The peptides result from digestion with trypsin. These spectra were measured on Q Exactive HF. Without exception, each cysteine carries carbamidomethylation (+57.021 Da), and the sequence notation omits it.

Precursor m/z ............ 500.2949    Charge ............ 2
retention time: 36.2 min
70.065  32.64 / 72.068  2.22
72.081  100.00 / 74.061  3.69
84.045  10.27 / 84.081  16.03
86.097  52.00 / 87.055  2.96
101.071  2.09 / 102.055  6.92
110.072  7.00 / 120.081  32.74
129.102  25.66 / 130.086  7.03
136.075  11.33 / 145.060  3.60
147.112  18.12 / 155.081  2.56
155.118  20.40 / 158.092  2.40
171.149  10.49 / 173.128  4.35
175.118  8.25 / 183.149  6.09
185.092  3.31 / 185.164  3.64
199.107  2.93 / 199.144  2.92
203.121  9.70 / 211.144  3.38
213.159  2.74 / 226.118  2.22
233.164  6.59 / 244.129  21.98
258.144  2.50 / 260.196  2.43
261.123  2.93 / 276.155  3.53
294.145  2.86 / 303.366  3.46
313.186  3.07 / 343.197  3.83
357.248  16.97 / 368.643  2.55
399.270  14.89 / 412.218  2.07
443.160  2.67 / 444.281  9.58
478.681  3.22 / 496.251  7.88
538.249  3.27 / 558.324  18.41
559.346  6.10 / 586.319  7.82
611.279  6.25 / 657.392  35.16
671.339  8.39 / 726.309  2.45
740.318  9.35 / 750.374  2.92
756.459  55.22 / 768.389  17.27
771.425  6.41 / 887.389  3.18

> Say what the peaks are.
imm(P) 70.065, imm(V) 72.081, imm(K-NH3) 84.081, imm(L/I) 86.097, imm(N) 87.055, y1-H2O 129.102, y1-NH3 130.086, b2 145.060, y1 147.112, internal VV-CO 171.149, internal PL-CO 183.149, internal SP 185.092, internal VV 199.144, internal PL 211.144, b3-H2O 226.118, b3 244.129, y2 260.196, internal VVN 313.186, b4 343.197, y3 357.248, internal NSPL 412.218, y4 444.281, y5 558.324, y6 657.392, y7 756.459

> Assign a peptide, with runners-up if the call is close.
SGVVVNSPLK (prob. 99%)